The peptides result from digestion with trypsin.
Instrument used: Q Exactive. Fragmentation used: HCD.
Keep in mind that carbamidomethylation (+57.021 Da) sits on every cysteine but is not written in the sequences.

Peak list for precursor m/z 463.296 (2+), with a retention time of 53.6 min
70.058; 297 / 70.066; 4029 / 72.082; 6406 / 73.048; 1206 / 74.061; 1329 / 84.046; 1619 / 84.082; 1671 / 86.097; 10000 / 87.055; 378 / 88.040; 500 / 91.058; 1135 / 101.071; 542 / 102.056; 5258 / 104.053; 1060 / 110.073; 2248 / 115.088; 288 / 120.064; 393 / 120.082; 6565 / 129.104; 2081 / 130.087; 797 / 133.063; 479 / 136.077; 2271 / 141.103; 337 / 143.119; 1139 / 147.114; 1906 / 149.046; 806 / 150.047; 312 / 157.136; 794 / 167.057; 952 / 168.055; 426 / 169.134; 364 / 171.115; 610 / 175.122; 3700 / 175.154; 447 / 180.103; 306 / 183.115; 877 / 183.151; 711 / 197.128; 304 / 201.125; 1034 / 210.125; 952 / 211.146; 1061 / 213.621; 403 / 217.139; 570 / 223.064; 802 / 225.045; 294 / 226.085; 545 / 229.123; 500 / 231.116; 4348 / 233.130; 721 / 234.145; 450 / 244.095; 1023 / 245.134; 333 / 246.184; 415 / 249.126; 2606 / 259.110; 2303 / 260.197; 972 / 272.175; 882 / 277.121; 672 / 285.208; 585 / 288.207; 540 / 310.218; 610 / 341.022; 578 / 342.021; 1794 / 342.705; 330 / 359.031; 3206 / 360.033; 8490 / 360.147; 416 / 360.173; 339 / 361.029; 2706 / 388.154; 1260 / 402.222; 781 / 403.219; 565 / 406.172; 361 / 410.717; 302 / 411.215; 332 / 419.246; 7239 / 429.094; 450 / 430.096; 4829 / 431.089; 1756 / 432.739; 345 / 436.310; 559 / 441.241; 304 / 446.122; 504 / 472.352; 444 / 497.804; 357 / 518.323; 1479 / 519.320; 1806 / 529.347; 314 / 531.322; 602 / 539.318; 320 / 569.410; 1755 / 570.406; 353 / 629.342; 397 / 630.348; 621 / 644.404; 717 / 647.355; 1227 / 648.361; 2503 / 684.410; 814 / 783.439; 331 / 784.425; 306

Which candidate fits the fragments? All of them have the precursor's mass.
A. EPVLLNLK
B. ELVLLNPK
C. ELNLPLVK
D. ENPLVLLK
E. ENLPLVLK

E

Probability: 95%
Ion assignments: 70.07 imm(P), 72.08 imm(V), 84.05 imm(E-H2O), 84.08 imm(K-NH3), 86.10 imm(L/I), 87.06 imm(N), 102.06 a1, 129.10 y1-H2O, 130.09 y1-NH3, 147.11 y1, 226.09 b2-H2O, 244.10 b2, 260.20 y2, 285.21 y5++, 310.22 internal PLV, 472.35 y4, 569.41 y5